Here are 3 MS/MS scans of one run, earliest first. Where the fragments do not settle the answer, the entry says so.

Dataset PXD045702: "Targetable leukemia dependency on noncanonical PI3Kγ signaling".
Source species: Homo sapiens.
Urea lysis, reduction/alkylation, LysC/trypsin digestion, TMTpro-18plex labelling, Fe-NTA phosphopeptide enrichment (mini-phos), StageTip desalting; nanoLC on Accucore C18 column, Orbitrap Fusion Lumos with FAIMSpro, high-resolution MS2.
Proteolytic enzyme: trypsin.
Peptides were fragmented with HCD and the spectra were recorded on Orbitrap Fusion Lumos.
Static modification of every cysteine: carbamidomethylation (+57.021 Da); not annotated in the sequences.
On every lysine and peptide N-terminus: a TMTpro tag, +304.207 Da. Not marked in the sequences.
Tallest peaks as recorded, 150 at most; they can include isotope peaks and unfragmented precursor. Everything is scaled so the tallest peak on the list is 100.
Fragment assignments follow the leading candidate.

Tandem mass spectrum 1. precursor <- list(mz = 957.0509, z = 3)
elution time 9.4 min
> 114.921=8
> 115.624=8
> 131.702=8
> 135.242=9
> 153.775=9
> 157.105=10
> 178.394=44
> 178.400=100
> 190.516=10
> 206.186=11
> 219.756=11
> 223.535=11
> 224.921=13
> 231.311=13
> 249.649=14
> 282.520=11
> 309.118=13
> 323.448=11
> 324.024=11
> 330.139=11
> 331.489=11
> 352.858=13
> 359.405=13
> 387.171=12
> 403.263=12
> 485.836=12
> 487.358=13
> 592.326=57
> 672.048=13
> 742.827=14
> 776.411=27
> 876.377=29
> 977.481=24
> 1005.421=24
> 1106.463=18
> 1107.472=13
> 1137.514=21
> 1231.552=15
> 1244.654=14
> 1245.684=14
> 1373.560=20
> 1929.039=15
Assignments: [(876.377, "y7"), (1005.421, "y8 +E"), (1106.463, "y9 +T"), (592.326, "b3 +EAS"), (776.411, "b5 +PS"), (977.481, "b7 +NS"), (1137.514, "b8 +C"), (1107.472, "y9 isotope")]
Peptide candidates:
1) EASPSNSCQDS[Phospho]TDTESNNEEQR | 0.65
2) EASPSNSCQDST[Phospho]DTESNNEEQR | 0.25
The site of the modification is ambiguous.
Organism: Homo sapiens

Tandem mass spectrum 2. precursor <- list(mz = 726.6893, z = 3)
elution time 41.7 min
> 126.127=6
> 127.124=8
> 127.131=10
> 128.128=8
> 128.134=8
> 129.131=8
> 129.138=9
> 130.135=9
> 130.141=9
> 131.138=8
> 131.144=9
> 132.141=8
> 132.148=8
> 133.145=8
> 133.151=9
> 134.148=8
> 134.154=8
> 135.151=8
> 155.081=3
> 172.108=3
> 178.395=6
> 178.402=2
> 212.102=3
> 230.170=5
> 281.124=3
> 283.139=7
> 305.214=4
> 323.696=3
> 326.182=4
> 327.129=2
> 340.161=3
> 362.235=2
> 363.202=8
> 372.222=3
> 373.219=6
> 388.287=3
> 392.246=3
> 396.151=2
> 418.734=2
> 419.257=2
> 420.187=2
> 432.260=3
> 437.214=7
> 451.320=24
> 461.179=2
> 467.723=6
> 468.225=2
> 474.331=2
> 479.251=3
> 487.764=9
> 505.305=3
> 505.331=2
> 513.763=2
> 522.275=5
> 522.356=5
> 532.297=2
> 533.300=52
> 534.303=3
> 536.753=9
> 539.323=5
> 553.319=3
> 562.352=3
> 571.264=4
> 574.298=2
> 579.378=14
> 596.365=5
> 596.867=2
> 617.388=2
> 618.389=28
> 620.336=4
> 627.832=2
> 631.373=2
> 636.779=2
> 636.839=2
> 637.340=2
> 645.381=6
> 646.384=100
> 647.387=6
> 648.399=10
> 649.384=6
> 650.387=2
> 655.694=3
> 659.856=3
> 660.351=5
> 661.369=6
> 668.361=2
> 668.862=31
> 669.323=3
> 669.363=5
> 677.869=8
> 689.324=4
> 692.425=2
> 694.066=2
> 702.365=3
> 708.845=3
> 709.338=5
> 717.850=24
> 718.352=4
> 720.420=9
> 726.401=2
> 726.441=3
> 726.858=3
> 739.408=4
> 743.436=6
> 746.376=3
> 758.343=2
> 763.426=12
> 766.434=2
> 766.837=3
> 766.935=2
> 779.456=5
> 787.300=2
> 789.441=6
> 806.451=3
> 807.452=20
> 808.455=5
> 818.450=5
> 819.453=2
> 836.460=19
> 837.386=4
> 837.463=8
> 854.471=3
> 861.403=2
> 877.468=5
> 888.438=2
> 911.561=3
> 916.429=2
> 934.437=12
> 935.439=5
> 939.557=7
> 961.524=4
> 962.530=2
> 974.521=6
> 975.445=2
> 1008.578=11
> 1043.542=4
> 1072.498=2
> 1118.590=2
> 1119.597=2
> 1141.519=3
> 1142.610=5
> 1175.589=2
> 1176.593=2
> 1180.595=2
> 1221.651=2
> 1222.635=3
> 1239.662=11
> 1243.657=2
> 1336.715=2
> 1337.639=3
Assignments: [(451.320, "y1 +K"), (522.356, "y2 +A"), (579.378, "y3 +G"), (746.376, "y4 +S[Phospho]"), (861.403, "y5 +D"), (975.445, "y6 +N"), (1072.498, "y7 +P"), (536.753, "y7(2+)"), (766.837, "y11(2+)"), (362.235, "b1 +G"), (419.257, "b2 +G"), (533.300, "b3 +N"), (646.384, "b4 +L"), (743.436, "b5 +P"), (939.557, "b7 +PV"), (505.331, "y2-NH3"), (562.352, "y3-NH3"), (648.399, "y4-H3PO4"), (763.426, "y5-H3PO4"), (877.468, "y6-H3PO4"), (974.521, "y7-H3PO4"), (487.764, "y7-H3PO4(2+)"), (1141.519, "y8-H3PO4"), (571.264, "y8-H3PO4(2+)"), (1337.639, "y10-H3PO4"), (669.323, "y10-H3PO4(2+)"), (717.850, "y11-H3PO4(2+)"), (1008.578, "b8-H3PO4"), (505.305, "a3"), (618.389, "a4"), (911.561, "a7"), (212.102, "int PN"), (327.129, "int PND"), (461.179, "int PPVS[Phospho]"), (305.214, "tag ion"), (126.127, "tag reporter"), (127.124, "tag reporter"), (127.131, "tag reporter"), (128.128, "tag reporter"), (128.134, "tag reporter"), (129.131, "tag reporter"), (129.138, "tag reporter"), (130.135, "tag reporter"), (130.141, "tag reporter"), (131.138, "tag reporter"), (131.144, "tag reporter"), (132.141, "tag reporter"), (132.148, "tag reporter"), (133.145, "tag reporter"), (133.151, "tag reporter"), (134.148, "tag reporter"), (134.154, "tag reporter"), (135.151, "tag reporter"), (534.303, "b3 isotope"), (647.387, "b4 isotope"), (718.352, "y11-H3PO4(2+) isotope")]
Peptide candidates:
1) GGNLPPVS[Phospho]PNDS[Phospho]GAK | 0.99
Bonds covered: 13 of 14
Organism: Homo sapiens

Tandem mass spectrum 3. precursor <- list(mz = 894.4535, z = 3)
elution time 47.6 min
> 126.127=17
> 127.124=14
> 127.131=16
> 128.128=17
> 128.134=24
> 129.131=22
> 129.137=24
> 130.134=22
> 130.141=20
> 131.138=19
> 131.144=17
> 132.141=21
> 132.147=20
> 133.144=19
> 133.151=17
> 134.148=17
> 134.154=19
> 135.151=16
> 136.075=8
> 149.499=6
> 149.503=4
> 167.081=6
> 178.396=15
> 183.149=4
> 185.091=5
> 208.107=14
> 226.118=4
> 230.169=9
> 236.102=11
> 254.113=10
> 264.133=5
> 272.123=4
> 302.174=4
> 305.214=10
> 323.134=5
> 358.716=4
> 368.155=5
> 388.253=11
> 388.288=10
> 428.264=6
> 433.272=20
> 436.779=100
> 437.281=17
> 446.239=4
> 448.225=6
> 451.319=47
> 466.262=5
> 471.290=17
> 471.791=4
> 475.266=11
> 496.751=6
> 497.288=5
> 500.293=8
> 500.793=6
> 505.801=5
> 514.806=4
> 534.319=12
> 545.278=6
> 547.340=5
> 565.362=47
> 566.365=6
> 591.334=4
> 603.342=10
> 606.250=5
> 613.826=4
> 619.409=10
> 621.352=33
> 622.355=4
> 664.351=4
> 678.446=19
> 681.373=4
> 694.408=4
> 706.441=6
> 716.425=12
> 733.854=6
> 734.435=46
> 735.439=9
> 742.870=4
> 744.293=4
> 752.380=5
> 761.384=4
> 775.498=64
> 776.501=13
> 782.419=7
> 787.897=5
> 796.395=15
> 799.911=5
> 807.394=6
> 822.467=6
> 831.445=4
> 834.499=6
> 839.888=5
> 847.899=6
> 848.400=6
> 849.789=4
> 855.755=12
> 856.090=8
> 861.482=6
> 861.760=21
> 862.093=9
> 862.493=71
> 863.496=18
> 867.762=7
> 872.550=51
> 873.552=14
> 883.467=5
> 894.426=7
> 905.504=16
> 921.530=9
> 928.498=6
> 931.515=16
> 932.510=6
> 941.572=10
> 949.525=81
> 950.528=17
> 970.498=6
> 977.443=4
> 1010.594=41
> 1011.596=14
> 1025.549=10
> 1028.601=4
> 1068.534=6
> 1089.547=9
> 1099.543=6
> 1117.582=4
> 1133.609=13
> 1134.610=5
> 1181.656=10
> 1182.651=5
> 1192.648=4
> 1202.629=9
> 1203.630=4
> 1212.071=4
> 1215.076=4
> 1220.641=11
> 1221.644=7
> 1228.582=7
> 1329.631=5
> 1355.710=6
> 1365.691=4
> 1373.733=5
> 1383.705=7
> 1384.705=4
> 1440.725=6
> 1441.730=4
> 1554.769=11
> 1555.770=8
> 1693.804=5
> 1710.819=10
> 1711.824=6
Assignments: [(451.319, "y1 +K"), (565.362, "y2 +N"), (678.446, "y3 +L"), (775.498, "y4 +P"), (388.253, "y4(2+)"), (872.550, "y5 +P"), (436.779, "y5(2+)"), (433.272, "b1 +Q"), (534.319, "b2 +T"), (621.352, "b3 +S"), (734.435, "b4 +I"), (862.493, "b5 +Q"), (949.525, "b6 +S"), (1133.609, "b8 +PS"), (1220.641, "b9 +S"), (1383.705, "b10 +Y"), (1440.725, "b11 +G"), (1554.769, "b12 +N"), (428.264, "y5-NH3(2+)"), (941.572, "y6-H2O"), (471.290, "y6-H2O(2+)"), (1028.601, "y7-H3PO4"), (514.806, "y7-H3PO4(2+)"), (603.342, "b3-H2O"), (716.425, "b4-H2O"), (931.515, "b6-H2O"), (1202.629, "b9-H2O"), (1365.691, "b10-H2O"), (1710.819, "b14-H3PO4"), (706.441, "a4"), (834.499, "a5"), (921.530, "a6"), (1192.648, "a9"), (1355.710, "a10"), (167.081, "int SP-H2O"), (185.091, "int SP"), (254.113, "int SPS-H2O"), (272.123, "int SPS"), (606.250, "int PSSYGN"), (136.075, "imm(Y)"), (305.214, "tag ion"), (126.127, "tag reporter"), (127.124, "tag reporter"), (127.131, "tag reporter"), (128.128, "tag reporter"), (128.134, "tag reporter"), (129.131, "tag reporter"), (129.137, "tag reporter"), (130.134, "tag reporter"), (130.141, "tag reporter"), (131.138, "tag reporter"), (131.144, "tag reporter"), (132.141, "tag reporter"), (132.147, "tag reporter"), (133.144, "tag reporter"), (133.151, "tag reporter"), (134.148, "tag reporter"), (134.154, "tag reporter"), (135.151, "tag reporter"), (437.281, "y5(2+) isotope"), (471.791, "y6-H2O(2+) isotope"), (566.365, "y2 isotope"), (622.355, "b3 isotope"), (735.439, "b4 isotope"), (776.501, "y4 isotope"), (863.496, "b5 isotope"), (873.552, "y5 isotope"), (932.510, "b6-H2O isotope"), (950.528, "b6 isotope"), (1134.610, "b8 isotope"), (1203.630, "b9-H2O isotope"), (1221.644, "b9 isotope"), (1384.705, "b10 isotope"), (1441.730, "b11 isotope"), (1555.770, "b12 isotope"), (1711.824, "b14-H3PO4 isotope")]
Peptide candidates:
1) QTSIQSPSSYGNS[Phospho]SPPLNK isolated at M+1 | 0.90
Bonds covered: 16 of 18